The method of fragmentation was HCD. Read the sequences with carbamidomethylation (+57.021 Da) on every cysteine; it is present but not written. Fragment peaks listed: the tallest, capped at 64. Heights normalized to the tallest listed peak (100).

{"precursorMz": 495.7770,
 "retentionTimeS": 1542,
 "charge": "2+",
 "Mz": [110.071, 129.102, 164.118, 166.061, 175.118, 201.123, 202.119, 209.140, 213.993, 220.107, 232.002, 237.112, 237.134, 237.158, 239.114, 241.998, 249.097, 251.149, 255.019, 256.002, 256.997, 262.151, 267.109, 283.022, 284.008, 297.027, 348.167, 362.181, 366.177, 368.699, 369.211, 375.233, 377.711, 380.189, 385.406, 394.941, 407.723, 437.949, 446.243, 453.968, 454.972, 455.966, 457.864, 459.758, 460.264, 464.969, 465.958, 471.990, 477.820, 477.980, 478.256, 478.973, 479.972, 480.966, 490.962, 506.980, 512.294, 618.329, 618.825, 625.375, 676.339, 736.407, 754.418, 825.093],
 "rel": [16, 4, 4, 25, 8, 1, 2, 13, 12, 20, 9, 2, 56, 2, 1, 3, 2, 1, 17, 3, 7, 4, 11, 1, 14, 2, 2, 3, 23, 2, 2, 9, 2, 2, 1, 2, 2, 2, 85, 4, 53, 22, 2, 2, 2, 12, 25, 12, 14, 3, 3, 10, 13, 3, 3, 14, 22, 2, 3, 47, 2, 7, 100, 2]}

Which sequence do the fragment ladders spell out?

Precursor m/z 495.7770, charge 2+, neutral mass 989.539 Da.

y series from the C-terminal end, starting value H2O + H+ (19.018):
y1 175.118: +156.100 = R
y2 262.151: +87.033 = S
y3 375.233: +113.082 = L/I
y4 512.294: +137.061 = H
y5 625.375: +113.081 = L/I
y6 754.418: +129.043 = E
Delta (MH+ - last y): 236.13 = a gap that may be H + V (this step gives no order)

b ladder, starting at 1.007 for a proton, read from the N-terminus:
b2 237.134: +236.127 = a gap that may be H + V (this step gives no order)
b3 366.177: +129.043 = E

Putting the steps together: [gap 236.127]ELHLSR. This is not a full sequence. Read L as L or I.

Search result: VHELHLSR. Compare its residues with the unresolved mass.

236.127 Da is VH, whose residues add up to 236.127.
The whole peptide comes to 989.541 Da, against 989.539 measured.

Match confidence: 99%
Assigned peaks:
imm. H	110.071
y1	175.118
int. LS	201.123
a2	209.140
b2	237.134
int. HE-CO	239.114
int. HE-H2O	249.097
int. LH	251.149
y2	262.151
int. HE	267.109
b3-H2O	348.167
int. HEL-H2O	362.181
b3	366.177
y3	375.233
y6++	377.711
int. HEL	380.189
y7++	446.243
y4	512.294
y5	625.375
y6-H2O	736.407
y6	754.418